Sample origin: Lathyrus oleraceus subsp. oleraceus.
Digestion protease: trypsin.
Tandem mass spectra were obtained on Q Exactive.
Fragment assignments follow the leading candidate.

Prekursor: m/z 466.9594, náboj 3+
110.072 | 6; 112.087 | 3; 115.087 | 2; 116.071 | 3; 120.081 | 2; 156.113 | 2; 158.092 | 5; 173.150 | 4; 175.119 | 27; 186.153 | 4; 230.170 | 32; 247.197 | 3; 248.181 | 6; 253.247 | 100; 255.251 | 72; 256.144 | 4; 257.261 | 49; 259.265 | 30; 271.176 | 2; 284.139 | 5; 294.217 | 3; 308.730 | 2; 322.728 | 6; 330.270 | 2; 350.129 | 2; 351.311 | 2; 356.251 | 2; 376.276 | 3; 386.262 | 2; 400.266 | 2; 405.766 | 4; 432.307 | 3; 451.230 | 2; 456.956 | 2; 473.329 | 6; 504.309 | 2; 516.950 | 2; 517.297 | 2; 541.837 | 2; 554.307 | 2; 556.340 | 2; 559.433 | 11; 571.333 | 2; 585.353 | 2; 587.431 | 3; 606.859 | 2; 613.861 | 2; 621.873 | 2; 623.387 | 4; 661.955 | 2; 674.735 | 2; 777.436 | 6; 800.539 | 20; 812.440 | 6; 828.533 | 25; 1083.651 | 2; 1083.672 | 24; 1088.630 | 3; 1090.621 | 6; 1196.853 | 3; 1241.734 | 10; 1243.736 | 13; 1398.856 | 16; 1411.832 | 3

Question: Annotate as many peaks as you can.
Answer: intact tag = 230.170, y1 = 175.119, b4 = 828.533, a4 = 800.539, parent = 1398.856, a1 = 559.433, b2²⁺ = 322.728, y7 = 812.440, y1-NH3 = 158.092, b4-H2O²⁺ = 405.766, b1 = 587.431, imm(R-NH3) = 112.087, b1²⁺ = 294.217, y4-NH3 = 554.307, y4 = 571.333, b6²⁺ = 556.340, y2-NH3 = 271.176

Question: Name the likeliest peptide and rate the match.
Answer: [TMT6plex]-K[TMT6plex]GPSPWLR 0.95

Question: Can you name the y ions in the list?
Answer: y1, y4 and y7.